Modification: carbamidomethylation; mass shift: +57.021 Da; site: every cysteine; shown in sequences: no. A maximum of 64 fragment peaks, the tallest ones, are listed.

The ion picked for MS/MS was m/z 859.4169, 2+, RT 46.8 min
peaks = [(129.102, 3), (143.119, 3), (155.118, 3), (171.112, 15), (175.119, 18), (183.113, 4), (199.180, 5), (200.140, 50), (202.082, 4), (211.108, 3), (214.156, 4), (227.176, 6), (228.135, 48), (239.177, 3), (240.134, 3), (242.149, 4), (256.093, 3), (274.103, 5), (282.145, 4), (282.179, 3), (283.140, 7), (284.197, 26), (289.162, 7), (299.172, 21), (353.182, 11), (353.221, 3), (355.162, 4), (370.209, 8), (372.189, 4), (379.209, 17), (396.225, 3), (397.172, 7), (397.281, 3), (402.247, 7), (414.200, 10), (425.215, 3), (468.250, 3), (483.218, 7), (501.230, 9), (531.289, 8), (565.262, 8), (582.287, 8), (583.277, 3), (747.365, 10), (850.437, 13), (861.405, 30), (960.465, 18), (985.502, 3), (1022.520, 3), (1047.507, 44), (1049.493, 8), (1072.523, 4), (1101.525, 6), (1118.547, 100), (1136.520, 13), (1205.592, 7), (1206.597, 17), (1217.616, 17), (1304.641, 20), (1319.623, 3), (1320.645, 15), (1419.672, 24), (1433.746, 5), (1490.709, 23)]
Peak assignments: 143.119 is int. VA-CO, 171.112 is int. VA, 175.119 is y1, 200.140 is a2, 202.082 is int. NS, 211.108 is b2-NH3, 228.135 is b2, 256.093 is int. AN(deam)S-H2O, 274.103 is int. AN(deam)S, 282.145 is b3-NH3, 289.162 is y2, 299.172 is b3, 372.189 is int. ASVN, 397.172 is b4-NH3, 402.247 is y3, 414.200 is b4, 483.218 is b5-H2O, 501.230 is b5, 531.289 is y4, 582.287 is b6-H2O, 583.277 is b6-NH3, 747.365 is y6, 861.405 is y7, 960.465 is y8, 1047.507 is y9, 1101.525 is y10-NH3, 1118.547 is y10, 1217.616 is y11, 1304.641 is y12, 1419.672 is y13, 1490.709 is y14
Best match: NLAN(deam)SVASVNSEEINR
How sure: very high
Next best: none
Modifications: deamidation on N4 | Chemical formula: C69H116N22O29 | Calculated mass: 1716.8279 Da | Share of listed intensity explained: 70% | Source protein: TonB-dependent receptor (MXAN_4746, Q1D365) | Location: 99-114 | Species: Myxococcus xanthus | Neutral mass: 1716.819 Da | Residues the ladder does not order: N1-L2, S11-E12

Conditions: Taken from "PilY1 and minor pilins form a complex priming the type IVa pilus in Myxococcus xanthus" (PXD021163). Sample from Myxococcus xanthus DK 1622. The sample: strain: DK1622 derivative. Enzymatic digestion was performed using trypsin. Source instrument: Q Exactive.